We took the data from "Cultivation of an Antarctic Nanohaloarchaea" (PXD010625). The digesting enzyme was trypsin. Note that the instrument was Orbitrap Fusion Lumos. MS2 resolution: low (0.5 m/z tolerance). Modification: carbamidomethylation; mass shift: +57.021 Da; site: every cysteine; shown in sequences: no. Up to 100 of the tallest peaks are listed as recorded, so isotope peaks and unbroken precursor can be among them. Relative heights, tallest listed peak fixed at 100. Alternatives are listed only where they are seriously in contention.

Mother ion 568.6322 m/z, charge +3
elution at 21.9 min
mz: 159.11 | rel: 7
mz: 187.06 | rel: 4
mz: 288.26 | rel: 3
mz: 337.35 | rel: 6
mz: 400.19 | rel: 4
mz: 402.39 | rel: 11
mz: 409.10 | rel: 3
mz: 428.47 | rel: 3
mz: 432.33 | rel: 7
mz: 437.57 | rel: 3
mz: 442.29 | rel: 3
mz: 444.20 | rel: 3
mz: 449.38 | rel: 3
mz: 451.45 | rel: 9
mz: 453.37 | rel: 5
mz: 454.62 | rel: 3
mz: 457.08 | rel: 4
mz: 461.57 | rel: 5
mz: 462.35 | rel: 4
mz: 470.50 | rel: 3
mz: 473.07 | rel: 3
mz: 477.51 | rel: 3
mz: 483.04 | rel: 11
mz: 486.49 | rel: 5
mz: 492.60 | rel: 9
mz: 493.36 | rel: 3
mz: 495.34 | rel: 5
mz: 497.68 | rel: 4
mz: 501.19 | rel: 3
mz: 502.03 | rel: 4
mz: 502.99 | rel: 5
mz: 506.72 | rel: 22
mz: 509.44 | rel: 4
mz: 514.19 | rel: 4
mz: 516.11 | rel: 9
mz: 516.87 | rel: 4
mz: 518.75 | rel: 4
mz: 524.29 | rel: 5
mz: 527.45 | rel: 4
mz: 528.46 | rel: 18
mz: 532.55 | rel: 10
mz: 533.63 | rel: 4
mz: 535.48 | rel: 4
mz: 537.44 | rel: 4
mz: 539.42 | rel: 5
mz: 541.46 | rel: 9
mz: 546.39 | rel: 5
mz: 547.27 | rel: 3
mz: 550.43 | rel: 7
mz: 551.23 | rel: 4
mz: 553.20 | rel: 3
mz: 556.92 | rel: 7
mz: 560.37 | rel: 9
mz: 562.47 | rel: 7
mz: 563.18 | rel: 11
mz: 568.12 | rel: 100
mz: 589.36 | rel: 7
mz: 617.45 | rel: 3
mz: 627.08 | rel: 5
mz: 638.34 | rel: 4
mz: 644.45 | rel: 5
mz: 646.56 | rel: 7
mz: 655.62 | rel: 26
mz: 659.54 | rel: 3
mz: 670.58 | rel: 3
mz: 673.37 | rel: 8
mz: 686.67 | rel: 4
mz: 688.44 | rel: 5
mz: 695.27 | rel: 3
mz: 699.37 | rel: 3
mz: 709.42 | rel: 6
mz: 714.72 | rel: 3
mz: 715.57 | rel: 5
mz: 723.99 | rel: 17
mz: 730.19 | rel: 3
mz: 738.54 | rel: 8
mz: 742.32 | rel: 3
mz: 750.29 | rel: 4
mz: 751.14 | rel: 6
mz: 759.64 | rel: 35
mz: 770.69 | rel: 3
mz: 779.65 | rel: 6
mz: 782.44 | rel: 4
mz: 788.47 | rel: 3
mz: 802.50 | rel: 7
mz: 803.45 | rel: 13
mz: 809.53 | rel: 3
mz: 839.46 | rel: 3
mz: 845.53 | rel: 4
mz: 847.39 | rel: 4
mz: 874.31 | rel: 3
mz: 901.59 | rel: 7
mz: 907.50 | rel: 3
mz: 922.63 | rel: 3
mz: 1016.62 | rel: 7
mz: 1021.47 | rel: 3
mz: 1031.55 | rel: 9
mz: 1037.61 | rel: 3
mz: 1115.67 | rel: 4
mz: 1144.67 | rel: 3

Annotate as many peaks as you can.
432.33 = y4+; 560.37 = y5+ +K; 673.37 = y6+ +L; 802.50 = y7+ +E; 901.59 = y8+ +V; 451.45 = y8++; 1016.62 = y9+ +D; 1115.67 = y10+ +V; 627.08 = y11++ +H; 655.62 = y12++ +G; 723.99 = y13++ +H; 483.04 = y13+++; 759.64 = y14++ +A; 506.72 = y14+++; 589.36 = b6+; 688.44 = b7+ +V; 803.45 = b8+ +D; 402.39 = b8++; 1031.55 = b10+ +VE; 1144.67 = b11+ +L; 444.20 = b13+++ +KG; 779.65 = b15++ +NN

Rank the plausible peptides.
SVAHGHVDVELKGNNK - almost certain